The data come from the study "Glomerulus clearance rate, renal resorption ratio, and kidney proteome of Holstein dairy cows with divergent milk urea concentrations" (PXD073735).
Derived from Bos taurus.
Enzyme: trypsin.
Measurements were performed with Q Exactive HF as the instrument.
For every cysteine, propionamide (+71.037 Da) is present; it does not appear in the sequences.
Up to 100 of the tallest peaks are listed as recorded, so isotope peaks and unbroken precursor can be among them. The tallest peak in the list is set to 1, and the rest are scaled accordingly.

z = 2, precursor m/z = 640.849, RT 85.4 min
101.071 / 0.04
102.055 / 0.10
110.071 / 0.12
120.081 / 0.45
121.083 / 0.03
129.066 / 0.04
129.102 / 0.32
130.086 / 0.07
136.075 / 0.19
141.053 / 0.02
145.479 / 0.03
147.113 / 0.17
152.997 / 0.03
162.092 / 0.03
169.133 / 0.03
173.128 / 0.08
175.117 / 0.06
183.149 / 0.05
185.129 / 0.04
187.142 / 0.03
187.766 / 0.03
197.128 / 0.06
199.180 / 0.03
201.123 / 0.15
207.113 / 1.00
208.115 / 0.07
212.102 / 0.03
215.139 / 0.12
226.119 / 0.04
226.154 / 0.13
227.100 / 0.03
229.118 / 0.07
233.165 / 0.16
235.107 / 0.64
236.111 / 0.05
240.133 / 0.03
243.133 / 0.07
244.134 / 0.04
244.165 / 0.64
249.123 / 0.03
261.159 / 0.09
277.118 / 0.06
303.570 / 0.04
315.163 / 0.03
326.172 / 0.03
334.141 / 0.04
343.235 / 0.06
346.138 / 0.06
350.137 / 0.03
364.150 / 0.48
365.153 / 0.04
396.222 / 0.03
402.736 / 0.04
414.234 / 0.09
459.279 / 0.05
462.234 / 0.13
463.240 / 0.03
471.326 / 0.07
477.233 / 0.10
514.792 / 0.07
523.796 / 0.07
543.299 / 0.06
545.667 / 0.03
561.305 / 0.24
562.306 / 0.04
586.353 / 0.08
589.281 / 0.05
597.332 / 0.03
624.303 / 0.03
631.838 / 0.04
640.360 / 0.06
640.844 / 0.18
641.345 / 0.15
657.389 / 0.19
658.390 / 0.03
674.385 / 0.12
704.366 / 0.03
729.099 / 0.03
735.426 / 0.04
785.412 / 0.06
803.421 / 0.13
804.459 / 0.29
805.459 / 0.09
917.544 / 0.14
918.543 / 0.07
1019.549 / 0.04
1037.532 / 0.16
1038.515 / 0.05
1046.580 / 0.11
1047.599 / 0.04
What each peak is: 147.113 (y1), 244.165 (y2), 343.235 (y3), 471.326 (y4), 586.353 (y5), 657.389 (y6), 804.459 (y7), 402.736 (y7 2+), 917.544 (y8), 459.279 (y8 2+), 1046.580 (y9), 523.796 (y9 2+), 597.332 (y10 2+), 235.107 (b2), 364.150 (b3), 477.233 (b4), 624.303 (b5), 1037.532 (b9), 129.102 (y1-H2O), 130.086 (y1-NH3), 226.154 (y2-H2O), 514.792 (y9-H2O 2+), 346.138 (b3-H2O), 207.113 (a2), 631.838 (precursor-H2O 2+), 640.844 (precursor 2+), 169.133 (internal VP-CO), 197.128 (internal VP), 215.139 (internal EL-CO), 233.165 (internal LF-CO), 243.133 (internal EL), 249.123 (internal FE-CO), 261.159 (internal LF), 277.118 (internal FE), 334.141 (internal FAD), 414.234 (internal ADKV), 462.234 (internal FADK), 102.055 (imm E), 120.081 (imm F), 121.083 (imm F isotope), 208.115 (a2 isotope), 236.111 (b2 isotope), 365.153 (b3 isotope), 463.240 (internal FADK isotope), 641.345 (precursor 2+ isotope), 658.390 (y6 isotope), 805.459 (y7 isotope), 918.543 (y8 isotope)
ID: SFELFADKVPK
How sure: almost certain
Also possible: none in contention
Molecular formula: C61H93N13O17 | Monoisotopic mass: 1279.6812 Da | Matched intensity: 75% | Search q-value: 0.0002 | Order not shown by the fragments: none